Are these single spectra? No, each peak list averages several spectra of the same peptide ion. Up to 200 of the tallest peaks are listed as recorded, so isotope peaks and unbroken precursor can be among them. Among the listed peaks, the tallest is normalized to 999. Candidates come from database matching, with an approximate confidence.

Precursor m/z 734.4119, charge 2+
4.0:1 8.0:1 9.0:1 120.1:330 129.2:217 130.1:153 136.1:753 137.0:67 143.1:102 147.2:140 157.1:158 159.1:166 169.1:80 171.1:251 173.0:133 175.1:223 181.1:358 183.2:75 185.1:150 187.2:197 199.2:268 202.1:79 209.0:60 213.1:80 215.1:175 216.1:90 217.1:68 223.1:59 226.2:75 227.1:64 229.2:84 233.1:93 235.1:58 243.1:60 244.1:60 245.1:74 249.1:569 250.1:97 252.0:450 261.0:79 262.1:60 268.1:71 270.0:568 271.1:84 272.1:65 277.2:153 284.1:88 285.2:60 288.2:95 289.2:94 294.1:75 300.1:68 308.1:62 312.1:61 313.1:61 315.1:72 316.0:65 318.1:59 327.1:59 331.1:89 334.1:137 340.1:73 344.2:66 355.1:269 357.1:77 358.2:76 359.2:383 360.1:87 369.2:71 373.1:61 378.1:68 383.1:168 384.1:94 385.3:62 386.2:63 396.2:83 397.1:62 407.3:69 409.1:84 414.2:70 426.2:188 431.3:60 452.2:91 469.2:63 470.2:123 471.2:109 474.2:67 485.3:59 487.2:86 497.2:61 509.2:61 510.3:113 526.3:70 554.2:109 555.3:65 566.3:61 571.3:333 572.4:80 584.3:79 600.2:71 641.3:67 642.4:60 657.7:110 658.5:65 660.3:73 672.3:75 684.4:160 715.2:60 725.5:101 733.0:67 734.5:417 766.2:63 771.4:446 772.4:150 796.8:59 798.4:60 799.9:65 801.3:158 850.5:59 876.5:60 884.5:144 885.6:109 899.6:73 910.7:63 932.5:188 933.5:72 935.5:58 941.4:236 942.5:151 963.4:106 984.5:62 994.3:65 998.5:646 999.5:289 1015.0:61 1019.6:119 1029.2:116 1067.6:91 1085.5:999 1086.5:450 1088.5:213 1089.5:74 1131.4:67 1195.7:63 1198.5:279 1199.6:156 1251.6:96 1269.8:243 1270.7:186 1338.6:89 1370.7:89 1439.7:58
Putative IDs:
#1 PTALSGGISLPDALR [almost certain, 99%]
Mods: none; Chemical formula: C64H110N18O21; Calculated mass: 1466.8093 Da; Share of listed intensity explained: 45%; Bond coverage: 14 of 14; Order not shown by the fragments: none
Fragment assignments: 157.1 [y1-H2O], 171.1 [a2], 175.1 [y1], 181.1 [b2-H2O], 199.2 [b2], 252.0 [b3-H2O], 270.0 [b3], 288.2 [y2], 355.1 [a4], 359.2 [y3], 360.1 [y3+i], 383.1 [b4], 386.2 [y7²⁺], 452.2 [b5-H2O], 470.2 [b5], 474.2 [y4], 509.2 [b6-H2O], 554.2 [y5-NH3], 566.3 [b7-H2O], 571.3 [y5], 572.4 [y5+i], 584.3 [b7], 684.4 [y6], 725.5 [p-H2O²⁺], 771.4 [y7], 772.4 [y7+i], 884.5 [y8], 941.4 [y9], 942.5 [y9+i], 998.5 [y10], 999.5 [y10+i], 1067.6 [y11-H2O], 1085.5 [y11], 1086.5 [y11+i], 1198.5 [y12], 1199.6 [y12+i], 1251.6 [y13-H2O], 1269.8 [y13], 1270.7 [y13+i], 1370.7 [y14]

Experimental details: The sample originates from Zea mays. For these spectra the fragmentation method was HCD. Low-resolution MS/MS; allow 0.5 m/z on fragment masses.